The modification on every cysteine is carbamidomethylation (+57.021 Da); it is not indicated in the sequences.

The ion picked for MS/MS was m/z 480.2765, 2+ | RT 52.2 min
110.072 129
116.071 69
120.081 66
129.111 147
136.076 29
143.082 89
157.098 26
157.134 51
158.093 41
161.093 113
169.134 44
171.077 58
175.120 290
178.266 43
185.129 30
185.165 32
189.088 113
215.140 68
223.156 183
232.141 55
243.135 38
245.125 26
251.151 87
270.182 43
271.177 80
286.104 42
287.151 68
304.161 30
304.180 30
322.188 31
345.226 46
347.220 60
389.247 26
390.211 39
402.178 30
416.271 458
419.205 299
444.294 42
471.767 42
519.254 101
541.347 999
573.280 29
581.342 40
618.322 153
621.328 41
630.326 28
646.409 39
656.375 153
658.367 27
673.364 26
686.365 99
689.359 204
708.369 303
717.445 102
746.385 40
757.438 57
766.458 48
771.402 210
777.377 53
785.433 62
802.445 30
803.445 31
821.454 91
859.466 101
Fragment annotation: 175.120 y1, 444.294 y4, 541.347 y5, 271.177 y5++, 656.375 y6, 304.180 b2, 419.205 b3, 573.280 b5, 686.365 b6, 785.433 b7, 158.093 y1-NH3, 287.151 b2-NH3, 402.178 b3-NH3, 658.367 a6, 757.438 a7, 471.767 precursor-NH3++, 120.081 immonium F
Leading candidate: FRDPGLVR
Confidence: very high
Could also be: none close
Elemental formula: C43H70N14O11
Precursor mass error: +3.7 ppm
Bonds covered: 6 of 7
Protein's organism: Rhizobium etli
Precursor neutral mass: 958.538 Da
Stretches of unproven order: F1-R2
Probably mixed in: VGLAVESQR, 2+, precursor 479.77. Ions: 157.098 b2, 270.182 b3, 390.211 y3, 519.254 y4, 618.322 y5, 689.359 y6, 802.445 y7, 859.466 y8

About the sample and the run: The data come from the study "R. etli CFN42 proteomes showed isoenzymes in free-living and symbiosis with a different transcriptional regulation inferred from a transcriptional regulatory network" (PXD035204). The biological source of the sample is Rhizobium etli CFN 42. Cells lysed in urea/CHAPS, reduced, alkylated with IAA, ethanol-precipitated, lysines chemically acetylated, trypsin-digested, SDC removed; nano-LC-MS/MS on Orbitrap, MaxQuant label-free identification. Experimental condition: strain: CFN42; material: free-living cells; setting: free-living culture; time: 6 h growth; medium: minimal medium with ammonium chloride and succinate. The digest was prepared with trypsin. How were the spectra acquired? On LTQ, using HCD.